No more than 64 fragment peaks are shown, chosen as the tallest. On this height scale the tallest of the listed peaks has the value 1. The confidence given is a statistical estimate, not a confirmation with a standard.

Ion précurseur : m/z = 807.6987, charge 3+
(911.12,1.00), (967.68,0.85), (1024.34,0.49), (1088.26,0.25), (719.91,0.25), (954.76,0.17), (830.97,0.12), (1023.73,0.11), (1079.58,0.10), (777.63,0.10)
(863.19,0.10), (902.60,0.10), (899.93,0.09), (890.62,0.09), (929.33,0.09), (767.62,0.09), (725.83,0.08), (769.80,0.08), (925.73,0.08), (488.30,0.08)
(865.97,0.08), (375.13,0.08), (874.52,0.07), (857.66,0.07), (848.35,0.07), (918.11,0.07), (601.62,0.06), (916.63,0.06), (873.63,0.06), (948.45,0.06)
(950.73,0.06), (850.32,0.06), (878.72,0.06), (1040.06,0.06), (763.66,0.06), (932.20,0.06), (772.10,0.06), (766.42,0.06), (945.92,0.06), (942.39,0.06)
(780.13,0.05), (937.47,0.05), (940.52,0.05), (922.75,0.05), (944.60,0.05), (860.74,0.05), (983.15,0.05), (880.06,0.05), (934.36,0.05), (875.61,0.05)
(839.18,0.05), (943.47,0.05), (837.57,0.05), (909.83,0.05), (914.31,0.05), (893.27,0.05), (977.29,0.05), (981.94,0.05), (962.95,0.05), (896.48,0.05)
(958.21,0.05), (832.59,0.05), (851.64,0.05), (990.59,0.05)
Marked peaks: 766.42 -> y13++, 830.97 -> y14++, 911.12 -> y15++, 967.68 -> y16++, 1024.34 -> y17++, 1088.26 -> y18++, 725.83 -> y18+++, 375.13 -> b3+, 488.30 -> b4+
Rank 1: DMQLIC(+57.02)ETYDIMKRGLGMSC(+57.02) (fairly confident)
Mods: carbamidomethylation on C6 and carbamidomethylation on C20 | Monoisotopic mass: 2420.0667 Da | Precursor mass error: +3.1 ppm | Share of listed intensity explained: 44% | Protein: 6-phosphogluconate dehydrogenase, decarboxylating (SPBC660.16, P78812) | Protein positions: 197-216 | Species: Schizosaccharomyces pombe | Measured neutral mass: 2420.074 Da | Order not shown by the fragments: D1-M2, T8-C20

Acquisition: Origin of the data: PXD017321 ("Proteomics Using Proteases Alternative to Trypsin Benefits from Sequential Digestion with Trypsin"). Sample source (organism): Schizosaccharomyces pombe OY26. Sample conditions: strain: oy26; material: whole cell lysate; extract: in-gel digest with AspN. Proteins were proteolysed with Asp-N. Peptides were fragmented with CID and the spectra were recorded on LTQ Orbitrap Elite. Expect fragment mass errors of up to 0.5 m/z.